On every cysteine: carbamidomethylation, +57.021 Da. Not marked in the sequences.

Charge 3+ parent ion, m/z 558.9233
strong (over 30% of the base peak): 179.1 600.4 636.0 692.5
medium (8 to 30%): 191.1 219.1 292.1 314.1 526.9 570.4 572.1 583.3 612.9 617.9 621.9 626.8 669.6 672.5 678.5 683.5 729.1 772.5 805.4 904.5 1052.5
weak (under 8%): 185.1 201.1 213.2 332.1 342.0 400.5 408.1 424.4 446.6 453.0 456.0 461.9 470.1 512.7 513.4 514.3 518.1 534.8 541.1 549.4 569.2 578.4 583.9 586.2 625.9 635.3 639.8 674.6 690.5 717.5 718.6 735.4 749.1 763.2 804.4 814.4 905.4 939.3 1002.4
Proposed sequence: MSIFGHSMGGHGALIC
Estimated probability: 0.99
Modified residues: only the fixed ones
Share of listed intensity explained: 63%
From protein: S-formylglutathione hydrolase (Esd, Q9R0P3)
Neutral mass: 1673.748 Da
Identified fragments: [(179.1, "y1"), (292.1, "y2"), (1002.4, "y10"), (570.4, "y11++"), (672.5, "y13++"), (729.1, "y14++"), (772.5, "y15++"), (219.1, "b2"), (332.1, "b3"), (572.1, "b11++"), (600.4, "b12++"), (636.0, "b13++"), (692.5, "b14++"), (749.1, "b15++"), (201.1, "b2-H2O"), (314.1, "b3-H2O"), (626.8, "b13-H2O++"), (683.5, "b14-H2O++"), (191.1, "a2")]

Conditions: The origin of the sample is Mus musculus. Digestion of the proteins employed trypsin. Recorded with HCD fragmentation (instrument: Orbitrap Eclipse). Fragments were measured at unit resolution, so match them within 0.5 m/z.